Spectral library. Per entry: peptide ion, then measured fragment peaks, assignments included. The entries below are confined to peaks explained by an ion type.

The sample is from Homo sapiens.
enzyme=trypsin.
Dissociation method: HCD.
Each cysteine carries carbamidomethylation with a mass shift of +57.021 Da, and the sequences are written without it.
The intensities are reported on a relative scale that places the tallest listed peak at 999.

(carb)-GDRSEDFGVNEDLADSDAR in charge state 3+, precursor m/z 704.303
```text
1347.505: 91 <b(12)-NH3>
1120.469: 62 <b(10)>
1105.481: 233 <y(10)>
1006.422: 356 <b(9)>
991.436: 91 <y(9)>
907.354: 999 <b(8)>
890.337: 195 <b(8)-NH3>
862.387: 379 <y(8)>
850.340: 158 <b(7)>
747.366: 328 <y(7)>
686.236: 78 <b(6)-NH3>
634.280: 534 <y(6)>
588.241: 79 <b(5)>
563.242: 417 <y(5)>
546.219: 50 <y(5)-NH3>
448.213: 329 <y(4)>
359.123: 130 <int. NED>
246.156: 982 <y(2)>
244.093: 179 <int. NE>
226.083: 56 <int. NE-H2O>
216.097: 56 <y(4)-NH3(2+)>
175.119: 88 <y(1)>
158.093: 57 <y(1)-NH3>
```
Estimated probability: 0.99

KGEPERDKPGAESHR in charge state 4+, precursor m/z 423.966
```text
812.390: 348 <b(7)>
795.368: 72 <b(7)-NH3>
753.365: 393 <y(7)>
689.846: 999 <y(12)(2+)>
681.838: 114 <y(12)-NH3(2+) isotope>
681.337: 112 <y(12)-NH3(2+)>
680.845: 75 <y(12)-H2O(2+)>
656.311: 480 <y(6)>
641.322: 86 <y(11)(2+)>
632.811: 74 <y(11)-NH3(2+)>
626.326: 349 <int. PERDK>
599.291: 313 <y(5)>
528.253: 461 <y(4)>
522.588: 917 <y(14)(3+) isotope>
522.254: 865 <y(14)(3+)>
510.245: 113 <y(4)-H2O>
503.252: 113 <y(13)(3+)>
498.235: 99 <int. PERD>
470.748: 82 <b(8)(2+)>
462.235: 128 <b(8)-NH3(2+)>
460.233: 702 <y(12)(3+)>
419.960: 764 <prec-NH3(4+) isotope>
419.709: 599 <prec-NH3(4+)>
399.210: 810 <y(3)>
398.187: 85 <b(7)-NH3(2+)>
384.869: 78 <y(10)(3+)>
377.185: 442 <y(7)(2+)>
368.182: 74 <y(7)-H2O(2+)>
312.178: 190 <y(2)>
298.140: 144 <b(3)-NH3>
255.626: 96 <y(4)-H2O(2+)>
200.109: 141 <y(3)(2+)>
187.072: 269 <int. GE>
175.119: 573 <y(1)>
169.098: 84 <b(2)-NH3>
159.077: 546 <int. GE-CO>
158.093: 79 <y(1)-NH3>
156.593: 123 <y(2)(2+)>
155.082: 93 <int. PG>
110.072: 110 <Imm-H>
```
Estimated probability: 0.99